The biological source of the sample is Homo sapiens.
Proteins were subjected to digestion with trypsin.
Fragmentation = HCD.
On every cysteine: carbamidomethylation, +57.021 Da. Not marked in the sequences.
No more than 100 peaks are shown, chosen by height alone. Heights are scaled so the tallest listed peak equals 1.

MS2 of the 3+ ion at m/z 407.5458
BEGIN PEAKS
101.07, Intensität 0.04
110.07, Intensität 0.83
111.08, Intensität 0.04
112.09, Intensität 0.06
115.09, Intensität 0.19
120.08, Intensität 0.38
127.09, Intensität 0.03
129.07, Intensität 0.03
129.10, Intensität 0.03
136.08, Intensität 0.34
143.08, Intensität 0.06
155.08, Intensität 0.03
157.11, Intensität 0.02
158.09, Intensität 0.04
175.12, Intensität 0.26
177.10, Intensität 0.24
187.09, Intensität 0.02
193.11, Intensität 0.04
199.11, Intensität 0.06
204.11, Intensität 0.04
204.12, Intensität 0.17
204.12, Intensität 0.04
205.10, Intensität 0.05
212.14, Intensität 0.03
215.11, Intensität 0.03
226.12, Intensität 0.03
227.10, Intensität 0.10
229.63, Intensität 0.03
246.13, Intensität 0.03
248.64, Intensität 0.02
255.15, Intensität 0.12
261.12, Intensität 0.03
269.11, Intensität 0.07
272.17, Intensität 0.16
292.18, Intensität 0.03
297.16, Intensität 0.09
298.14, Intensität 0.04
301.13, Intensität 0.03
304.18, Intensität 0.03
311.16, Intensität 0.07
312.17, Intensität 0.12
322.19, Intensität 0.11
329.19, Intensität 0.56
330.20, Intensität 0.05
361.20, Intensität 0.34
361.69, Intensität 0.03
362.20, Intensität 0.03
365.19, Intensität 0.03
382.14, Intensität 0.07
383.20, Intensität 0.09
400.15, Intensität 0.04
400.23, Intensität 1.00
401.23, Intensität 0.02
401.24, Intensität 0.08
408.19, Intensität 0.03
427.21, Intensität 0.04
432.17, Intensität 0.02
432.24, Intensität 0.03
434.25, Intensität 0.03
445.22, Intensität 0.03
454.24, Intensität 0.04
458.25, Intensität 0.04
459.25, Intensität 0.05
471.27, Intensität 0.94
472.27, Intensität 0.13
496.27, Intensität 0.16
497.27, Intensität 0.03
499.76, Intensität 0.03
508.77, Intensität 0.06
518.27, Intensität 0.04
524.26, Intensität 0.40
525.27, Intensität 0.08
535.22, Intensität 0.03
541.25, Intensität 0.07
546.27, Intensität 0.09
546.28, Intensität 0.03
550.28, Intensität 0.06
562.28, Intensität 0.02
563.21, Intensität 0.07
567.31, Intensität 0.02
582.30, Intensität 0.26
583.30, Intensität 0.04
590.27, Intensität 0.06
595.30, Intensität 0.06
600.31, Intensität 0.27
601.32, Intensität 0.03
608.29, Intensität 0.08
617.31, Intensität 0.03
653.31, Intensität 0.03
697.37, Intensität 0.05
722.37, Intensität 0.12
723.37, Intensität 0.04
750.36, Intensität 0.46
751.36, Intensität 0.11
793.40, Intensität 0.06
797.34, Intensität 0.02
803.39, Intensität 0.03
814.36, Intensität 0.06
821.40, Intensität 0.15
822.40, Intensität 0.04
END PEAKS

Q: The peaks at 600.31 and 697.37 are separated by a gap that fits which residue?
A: The gap comes to 97.06. The residue that fits is proline (P), residue mass 97.05.

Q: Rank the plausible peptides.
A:
1) GFRYPEAAGPR	99%

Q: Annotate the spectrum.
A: y(4) at 400.23, y(5) at 471.27, y(3) at 329.19, b(6) at 750.36, b(4) at 524.26, immonium F at 120.08, immonium Y at 136.08, b(3) at 361.20, y(6) at 600.31, y(1) at 175.12, y(10)++ at 582.30, a(2) at 177.10, int AA-CO at 115.09, y(2) at 272.17, a(4) at 496.27, b(7) at 821.40, y(5) isotope at 472.27, y(2)-NH3 at 255.15, y(3)-NH3 at 312.17, a(6) at 722.37, b(6) isotope at 751.36, int PE at 227.10, int RYPE at 546.27, y(4)-NH3 at 383.20, y(4) isotope at 401.24, b(4) isotope at 525.27, b(5)++ at 311.16, immonium R-NH3 at 112.09, int AA at 143.08, a(7) at 793.40, int PE-CO at 199.11, y(9)++ at 508.77, y(3) isotope at 330.20, b(2) at 205.10, y(7) at 697.37, y(5)-NH3 at 454.24, int AG-CO at 101.07, b(7) isotope at 822.40, y(1)-NH3 at 158.09, a(6) isotope at 723.37, int PEA at 298.14, int AG at 129.07, int YP at 261.12, int GP-CO at 127.09, b(3) isotope at 362.20, y(9)-H2O++ at 499.76, int GP at 155.08, y(6) isotope at 601.32, a(4) isotope at 497.27, b(7)-H2O at 803.39, int AGP at 226.12, int FR at 304.18, y(1)-H2O at 157.11

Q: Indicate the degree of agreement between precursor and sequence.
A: Calc. m/z 407.5439, error +4.7 ppm.

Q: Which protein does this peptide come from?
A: Zinc finger protein with KRAB and SCAN domains 3 (ZKSCAN3, Q9BRR0), residues 51 to 61; the same sequence is also encoded elsewhere (other genes: 1).

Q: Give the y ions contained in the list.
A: y1, y2, y3, y4, y5, y6, y7, y9 and y10.

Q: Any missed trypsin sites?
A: 1, on the C-terminal side of R3.